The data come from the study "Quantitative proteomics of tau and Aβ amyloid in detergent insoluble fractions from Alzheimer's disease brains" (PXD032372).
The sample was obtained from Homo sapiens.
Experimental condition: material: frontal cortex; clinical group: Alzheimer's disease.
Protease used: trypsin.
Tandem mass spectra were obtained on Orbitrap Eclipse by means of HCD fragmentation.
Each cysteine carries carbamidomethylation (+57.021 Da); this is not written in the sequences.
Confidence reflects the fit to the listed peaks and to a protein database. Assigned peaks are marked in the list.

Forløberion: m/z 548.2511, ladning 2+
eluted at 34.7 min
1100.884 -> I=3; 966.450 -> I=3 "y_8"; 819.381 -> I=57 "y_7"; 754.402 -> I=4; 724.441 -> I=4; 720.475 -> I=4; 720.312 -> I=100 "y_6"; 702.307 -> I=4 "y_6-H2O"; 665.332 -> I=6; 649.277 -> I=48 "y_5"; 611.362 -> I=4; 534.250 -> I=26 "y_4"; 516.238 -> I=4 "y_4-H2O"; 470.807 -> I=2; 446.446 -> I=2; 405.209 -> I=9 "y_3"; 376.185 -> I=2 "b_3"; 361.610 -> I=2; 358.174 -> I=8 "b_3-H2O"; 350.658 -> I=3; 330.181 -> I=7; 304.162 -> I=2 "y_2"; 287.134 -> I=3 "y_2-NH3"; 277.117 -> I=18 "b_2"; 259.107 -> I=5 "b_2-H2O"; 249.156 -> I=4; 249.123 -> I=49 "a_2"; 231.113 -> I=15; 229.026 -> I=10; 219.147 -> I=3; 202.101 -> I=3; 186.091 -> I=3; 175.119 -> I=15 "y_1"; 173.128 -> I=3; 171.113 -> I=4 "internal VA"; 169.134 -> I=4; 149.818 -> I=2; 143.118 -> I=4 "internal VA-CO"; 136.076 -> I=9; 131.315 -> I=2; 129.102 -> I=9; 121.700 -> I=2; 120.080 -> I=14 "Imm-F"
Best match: EFVADETER (prob. 0.99)
Modified residues: none
Chemical formula: C46H70N12O19
Theoretical neutral mass: 1094.4880 Da
Bond coverage: 8 of 8
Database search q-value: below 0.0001
From protein: Ribosomal protein S6 kinase alpha-5 (RPS6KA5, O75582)
Location: 201-209
Residues whose order the peaks leave open: none